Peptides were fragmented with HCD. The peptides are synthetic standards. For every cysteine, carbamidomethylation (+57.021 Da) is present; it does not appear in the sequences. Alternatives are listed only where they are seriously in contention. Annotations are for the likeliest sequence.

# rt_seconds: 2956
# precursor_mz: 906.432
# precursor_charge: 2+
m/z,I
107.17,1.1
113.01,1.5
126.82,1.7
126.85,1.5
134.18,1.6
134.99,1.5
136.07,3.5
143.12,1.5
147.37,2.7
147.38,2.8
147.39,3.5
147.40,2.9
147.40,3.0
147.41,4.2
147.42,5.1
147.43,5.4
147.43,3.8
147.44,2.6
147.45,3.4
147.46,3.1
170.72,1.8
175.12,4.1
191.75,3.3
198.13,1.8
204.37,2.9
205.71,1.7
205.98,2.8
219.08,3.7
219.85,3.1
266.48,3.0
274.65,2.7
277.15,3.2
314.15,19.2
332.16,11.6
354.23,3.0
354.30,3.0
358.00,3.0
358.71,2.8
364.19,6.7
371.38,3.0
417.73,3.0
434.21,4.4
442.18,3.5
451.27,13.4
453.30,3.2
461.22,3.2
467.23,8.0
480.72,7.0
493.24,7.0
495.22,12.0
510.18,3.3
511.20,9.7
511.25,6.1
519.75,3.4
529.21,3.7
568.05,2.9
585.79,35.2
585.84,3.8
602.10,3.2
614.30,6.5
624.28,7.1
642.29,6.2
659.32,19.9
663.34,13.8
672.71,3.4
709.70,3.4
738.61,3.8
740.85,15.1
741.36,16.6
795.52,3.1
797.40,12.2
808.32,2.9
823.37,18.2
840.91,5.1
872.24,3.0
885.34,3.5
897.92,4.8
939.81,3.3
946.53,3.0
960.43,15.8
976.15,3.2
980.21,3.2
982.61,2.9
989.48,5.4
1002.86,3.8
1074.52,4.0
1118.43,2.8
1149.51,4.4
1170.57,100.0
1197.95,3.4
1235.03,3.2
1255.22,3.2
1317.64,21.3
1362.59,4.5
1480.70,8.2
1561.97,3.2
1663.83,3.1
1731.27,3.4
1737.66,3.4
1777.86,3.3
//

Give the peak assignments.
175.12 (y1+ +R), 451.27 (y3+ +YL), 663.34 (y5+ +PD), 823.37 (y6+ +C), 960.43 (y7+ +H), 480.72 (y7++), 1170.57 (y9+ +PI), 585.79 (y9++), 1317.64 (y10+ +F), 659.32 (y10++), 1480.70 (y11+ +Y), 740.85 (y11++), 797.40 (y12++ +I), 840.91 (y13++ +S), 219.08 (b2+ +MS), 332.16 (b3+ +I), 495.22 (b4+ +Y), 642.29 (b5+ +F), 989.48 (b8+ +PIH), 1149.51 (b9+ +C), 314.15 (b3-H2O+), 624.28 (b5-H2O+), 467.23 (a4+), 614.30 (a5+), 897.92 (p-NH3++), 277.15 (int. IY), 364.19 (int. SIY), 510.18 (int. HCPD), 511.25 (int. SIYF), 136.07 (imm Y), 741.36 (y11++ iso1)

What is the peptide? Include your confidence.
1. MSIYFPIHCPDYLR (prob. 99%)